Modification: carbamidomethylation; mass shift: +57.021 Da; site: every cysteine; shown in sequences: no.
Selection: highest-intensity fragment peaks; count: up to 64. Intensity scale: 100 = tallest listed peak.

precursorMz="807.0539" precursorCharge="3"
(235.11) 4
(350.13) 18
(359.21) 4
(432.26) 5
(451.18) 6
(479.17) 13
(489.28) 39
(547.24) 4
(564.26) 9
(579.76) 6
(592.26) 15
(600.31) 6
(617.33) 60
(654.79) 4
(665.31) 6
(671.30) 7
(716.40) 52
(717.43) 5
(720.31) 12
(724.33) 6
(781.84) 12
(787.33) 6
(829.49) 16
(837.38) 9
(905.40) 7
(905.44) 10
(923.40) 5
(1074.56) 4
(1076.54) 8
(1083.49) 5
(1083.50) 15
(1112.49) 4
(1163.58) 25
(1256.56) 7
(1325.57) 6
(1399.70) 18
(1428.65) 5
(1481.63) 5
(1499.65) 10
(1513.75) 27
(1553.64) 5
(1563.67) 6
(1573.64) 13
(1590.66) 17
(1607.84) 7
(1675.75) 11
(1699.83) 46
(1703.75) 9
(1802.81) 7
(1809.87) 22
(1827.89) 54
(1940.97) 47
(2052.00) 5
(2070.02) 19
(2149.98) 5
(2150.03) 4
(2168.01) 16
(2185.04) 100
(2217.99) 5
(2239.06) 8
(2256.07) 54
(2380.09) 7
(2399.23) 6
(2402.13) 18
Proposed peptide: YADELQWNHVSSCIVQGGSIR
Confidence in the match: 99%
Also possible: none found
Formula: C104H159N31O34S | Error: +0.5 ppm | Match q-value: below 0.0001 | Neutral mass: 2418.140 Da | Order not shown by the fragments: H9-V10, S12-C13, G18-R21
Fragment annotation:
y19	2185.04
y6	617.33
y16	1827.89
y20	2256.07
y7	716.40
y17	1940.97
y15	1699.83
y5	489.28
y14	1513.75
y11	1163.58
y16-18	1809.87
y18	2070.02
b3	350.13
y13	1399.70
b13	1590.66
y19-17	2168.01
y8	829.49
b5	592.26
b13-17	1573.64
b4	479.17
b6	720.31
a14	1675.75
y16-18(2+)	905.44
b14	1703.75
a5	564.26
y20-17	2239.06
y10	1076.54
b15	1802.81
b10	1256.56
b13-17(2+)	787.33
y6-17	600.31
b11-18	1325.57
a4	451.18
y4	432.26
y18-18	2052.00
b2	235.11

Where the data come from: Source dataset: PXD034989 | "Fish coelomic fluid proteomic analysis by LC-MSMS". Enzymatic digestion was performed using trypsin. Measured on timsTOF Pro.